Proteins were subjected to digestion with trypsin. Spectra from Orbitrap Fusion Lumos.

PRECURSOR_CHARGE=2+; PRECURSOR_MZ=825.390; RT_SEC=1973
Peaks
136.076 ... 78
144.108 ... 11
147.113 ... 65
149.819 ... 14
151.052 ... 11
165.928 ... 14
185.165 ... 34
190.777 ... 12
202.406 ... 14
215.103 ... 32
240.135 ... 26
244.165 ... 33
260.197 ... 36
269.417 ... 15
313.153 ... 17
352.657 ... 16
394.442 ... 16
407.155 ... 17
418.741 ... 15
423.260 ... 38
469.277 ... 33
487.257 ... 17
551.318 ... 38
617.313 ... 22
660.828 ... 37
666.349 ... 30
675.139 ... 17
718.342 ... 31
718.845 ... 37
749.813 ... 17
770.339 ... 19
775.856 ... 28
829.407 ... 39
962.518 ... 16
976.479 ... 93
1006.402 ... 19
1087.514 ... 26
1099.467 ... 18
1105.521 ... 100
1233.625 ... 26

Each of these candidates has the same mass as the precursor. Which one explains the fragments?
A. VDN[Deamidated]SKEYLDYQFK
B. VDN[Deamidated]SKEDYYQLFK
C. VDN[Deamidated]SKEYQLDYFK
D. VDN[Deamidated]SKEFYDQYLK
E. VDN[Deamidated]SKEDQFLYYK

VDN[Deamidated]SKEFYDQYLK, option D.

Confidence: 99%
Assignments: 136.076 = immonium Y | 147.113 = y1 | 215.103 = b2 | 260.197 = y2 | 407.155 = internal YDQ | 423.260 = y3 | 551.318 = y4 | 617.313 = y9 2+ | 660.828 = y10 2+ | 666.349 = y5 | 718.342 = y11 2+ | 718.845 = y11 2+ isotope | 775.856 = y12 2+ | 829.407 = y6 | 976.479 = y7 | 1087.514 = y8-H2O | 1099.467 = b9 | 1105.521 = y8 | 1233.625 = y9